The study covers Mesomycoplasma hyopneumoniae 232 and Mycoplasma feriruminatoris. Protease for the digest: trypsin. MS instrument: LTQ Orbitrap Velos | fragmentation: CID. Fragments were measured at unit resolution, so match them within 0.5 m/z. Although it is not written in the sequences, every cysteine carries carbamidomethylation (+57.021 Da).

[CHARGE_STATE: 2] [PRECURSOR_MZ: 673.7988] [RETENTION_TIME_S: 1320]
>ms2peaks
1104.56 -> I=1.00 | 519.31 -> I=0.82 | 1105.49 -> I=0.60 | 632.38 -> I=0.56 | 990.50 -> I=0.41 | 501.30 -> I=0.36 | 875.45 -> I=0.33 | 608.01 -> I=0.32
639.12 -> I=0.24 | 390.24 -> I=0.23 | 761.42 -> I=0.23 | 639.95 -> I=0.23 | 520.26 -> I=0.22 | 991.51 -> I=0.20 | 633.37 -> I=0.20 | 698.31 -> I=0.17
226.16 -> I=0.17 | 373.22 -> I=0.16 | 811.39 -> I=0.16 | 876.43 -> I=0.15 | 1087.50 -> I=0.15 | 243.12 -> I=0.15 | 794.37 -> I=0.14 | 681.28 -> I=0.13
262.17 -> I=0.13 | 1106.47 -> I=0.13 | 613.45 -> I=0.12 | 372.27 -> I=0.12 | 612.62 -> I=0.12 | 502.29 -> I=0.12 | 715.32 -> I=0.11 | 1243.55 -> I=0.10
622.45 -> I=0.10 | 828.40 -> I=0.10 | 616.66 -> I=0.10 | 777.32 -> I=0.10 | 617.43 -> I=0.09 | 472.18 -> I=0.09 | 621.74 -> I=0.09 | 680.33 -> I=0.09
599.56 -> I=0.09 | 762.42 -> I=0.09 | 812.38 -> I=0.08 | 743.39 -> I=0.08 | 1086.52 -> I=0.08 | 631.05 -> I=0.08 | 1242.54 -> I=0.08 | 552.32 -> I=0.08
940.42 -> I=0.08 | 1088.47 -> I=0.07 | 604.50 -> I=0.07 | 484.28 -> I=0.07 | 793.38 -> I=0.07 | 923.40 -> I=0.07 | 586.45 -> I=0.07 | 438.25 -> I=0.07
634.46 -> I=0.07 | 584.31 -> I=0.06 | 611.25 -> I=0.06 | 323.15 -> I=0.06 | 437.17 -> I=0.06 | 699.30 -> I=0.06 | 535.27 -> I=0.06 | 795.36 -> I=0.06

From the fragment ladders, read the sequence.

The neutral mass is 1345.583 Da for the 2+ precursor at m/z 673.7988.

From a start of water plus a proton (19.018), the y ions read from the C-terminal end:
y2 262.17: +243.15 = a gap (could be D + K/Q, or E + N, or G + W, or R + S, in either order)
y3 390.24: +128.07 = K/Q
y4 519.31: +129.07 = E
y5 632.38: +113.07 = L/I
y6 761.42: +129.04 = E
y7 875.45: +114.03 = N
y8 990.50: +115.05 = D
y9 1104.56: +114.06 = N
From the end of the y ladder to the whole peptide (MH+): 242.03 = a gap (could be E + L/I, or K/Q + N, in either order)

b series, read from the N-terminus, starting from a proton (1.007):
b2 243.12: +242.11 = a gap (could be E + L/I, or K/Q + N, in either order)
b4 472.18: +229.06 = a gap (could be D + N, or K/Q + T, in either order)
b5 586.45: +114.27 = N
b6 715.32: +128.87 = E
b7 828.40: +113.08 = L/I

These singly charged ions give only part of the sequence: {242.11}NDNELE(K/Q){243.15}. L is written for L/I.

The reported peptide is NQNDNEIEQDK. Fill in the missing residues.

NQ accounts for the 242.11 gap (calc. 242.102).
DK accounts for the 243.15 gap (calc. 243.122).
The peptide's calculated mass is 1345.575 Da.

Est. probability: 90%
Fragment matches: 1104.56 is y9, 519.31 is y4, 1105.49 is y9 M+1, 632.38 is y5, 990.50 is y8, 501.30 is y4-H2O, 875.45 is y7, 608.01 is y10-H2O²⁺, 390.24 is y3, 761.42 is y6, 520.26 is y4 M+1, 991.51 is y8 M+1, 633.37 is y5 M+1, 698.31 is b6-NH3, 226.16 is b2-NH3, 373.22 is y3-NH3, 811.39 is b7-NH3, 876.43 is y7 M+1, 1087.50 is y9-NH3, 243.12 is b2, 262.17 is y2, 372.27 is y3-H2O or y6-H2O²⁺, 715.32 is b6, 828.40 is b7, 472.18 is b4, 762.42 is y6 M+1, 812.38 is b7-NH3 M+1, 743.39 is y6-H2O, 1086.52 is y9-H2O, 940.42 is b8-NH3, 1088.47 is y9-NH3 M+1, 586.45 is b5, 438.25 is y7²⁺, 699.30 is b6-NH3 M+1